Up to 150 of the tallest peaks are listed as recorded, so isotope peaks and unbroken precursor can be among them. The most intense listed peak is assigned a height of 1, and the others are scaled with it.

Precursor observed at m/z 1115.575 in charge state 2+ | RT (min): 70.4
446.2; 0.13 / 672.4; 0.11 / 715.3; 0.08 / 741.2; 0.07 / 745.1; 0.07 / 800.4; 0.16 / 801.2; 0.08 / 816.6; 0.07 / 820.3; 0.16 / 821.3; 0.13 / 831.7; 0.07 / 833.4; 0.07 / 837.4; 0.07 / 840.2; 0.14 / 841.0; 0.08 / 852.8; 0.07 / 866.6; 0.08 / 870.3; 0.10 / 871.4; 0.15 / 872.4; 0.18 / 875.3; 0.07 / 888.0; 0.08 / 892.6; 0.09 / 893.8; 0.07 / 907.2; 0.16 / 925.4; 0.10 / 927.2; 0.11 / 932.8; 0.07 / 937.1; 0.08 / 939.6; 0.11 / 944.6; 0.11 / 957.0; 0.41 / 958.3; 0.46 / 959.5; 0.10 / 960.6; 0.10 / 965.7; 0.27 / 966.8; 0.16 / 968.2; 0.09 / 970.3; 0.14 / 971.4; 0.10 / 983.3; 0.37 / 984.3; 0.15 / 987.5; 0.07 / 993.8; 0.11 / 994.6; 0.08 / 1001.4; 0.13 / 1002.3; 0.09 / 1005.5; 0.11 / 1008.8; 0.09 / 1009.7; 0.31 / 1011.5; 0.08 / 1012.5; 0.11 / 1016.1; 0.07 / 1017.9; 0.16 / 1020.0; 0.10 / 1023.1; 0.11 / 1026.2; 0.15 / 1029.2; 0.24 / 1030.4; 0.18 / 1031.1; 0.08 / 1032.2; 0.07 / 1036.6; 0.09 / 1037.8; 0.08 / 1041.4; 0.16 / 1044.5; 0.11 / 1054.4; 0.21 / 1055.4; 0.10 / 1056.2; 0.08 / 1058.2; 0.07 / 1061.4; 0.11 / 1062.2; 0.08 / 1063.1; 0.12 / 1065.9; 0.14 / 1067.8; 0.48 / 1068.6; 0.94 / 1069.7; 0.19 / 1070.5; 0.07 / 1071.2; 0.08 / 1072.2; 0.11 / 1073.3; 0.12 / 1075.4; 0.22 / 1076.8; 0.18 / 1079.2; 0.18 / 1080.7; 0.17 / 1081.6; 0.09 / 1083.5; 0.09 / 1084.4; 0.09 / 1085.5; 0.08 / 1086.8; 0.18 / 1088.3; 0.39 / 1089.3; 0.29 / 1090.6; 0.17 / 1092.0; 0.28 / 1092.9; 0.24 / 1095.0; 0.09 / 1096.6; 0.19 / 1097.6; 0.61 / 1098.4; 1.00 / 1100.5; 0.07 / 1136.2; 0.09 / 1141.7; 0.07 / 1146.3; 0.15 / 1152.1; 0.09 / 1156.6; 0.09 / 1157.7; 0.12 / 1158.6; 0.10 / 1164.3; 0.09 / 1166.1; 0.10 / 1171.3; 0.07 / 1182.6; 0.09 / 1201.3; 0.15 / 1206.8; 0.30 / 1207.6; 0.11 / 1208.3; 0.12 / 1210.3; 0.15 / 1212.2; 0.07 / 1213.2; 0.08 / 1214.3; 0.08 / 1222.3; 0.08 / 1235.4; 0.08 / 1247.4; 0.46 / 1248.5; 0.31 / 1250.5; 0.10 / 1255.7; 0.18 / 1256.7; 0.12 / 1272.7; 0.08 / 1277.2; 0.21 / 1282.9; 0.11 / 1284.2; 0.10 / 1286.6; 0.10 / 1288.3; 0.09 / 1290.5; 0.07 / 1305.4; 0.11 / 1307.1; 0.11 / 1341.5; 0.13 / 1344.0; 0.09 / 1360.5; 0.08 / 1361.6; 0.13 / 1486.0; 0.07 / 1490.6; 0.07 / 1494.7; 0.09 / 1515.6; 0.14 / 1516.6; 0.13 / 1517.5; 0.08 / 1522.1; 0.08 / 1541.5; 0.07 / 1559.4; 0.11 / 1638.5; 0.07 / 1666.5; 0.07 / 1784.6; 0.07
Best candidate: VLNC(+57.02)EVNDQEASAQLLSLVK
Confidence in the match: 90%
Modified residues: carbamidomethylation on C4
Theoretical neutral mass: 2229.1311 Da
Matched intensity: 11%
Observed mass: 2229.135 Da
Residues the ladder does not order: V1-L2, N3-V6, N7-D8, Q9-A11, S17-K20
Explained peaks:
- 446.2: y4
- 672.4: y6
- 715.3: b6
- 800.4: y7
- 801.2: y7 isotope
- 871.4: y8
- 944.6: b8
- 958.3: y9
- 959.5: y9 isotope
- 1009.7: y18²⁺
- 1044.5: a9
- 1054.4: b9-H2O
- 1141.7: y11-NH3
- 1272.7: b11
- 1286.6: y12
- 1341.5: b12-H2O

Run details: Untargeted LC-MS runs of samples labelled Opuntia (prickly pear cactus), in two groups coded E and EndoR that were acquired on different occasions. Proteins were subjected to digestion with trypsin. Peptides were fragmented with CID. The fragment scans are low resolution (about ±0.5 m/z).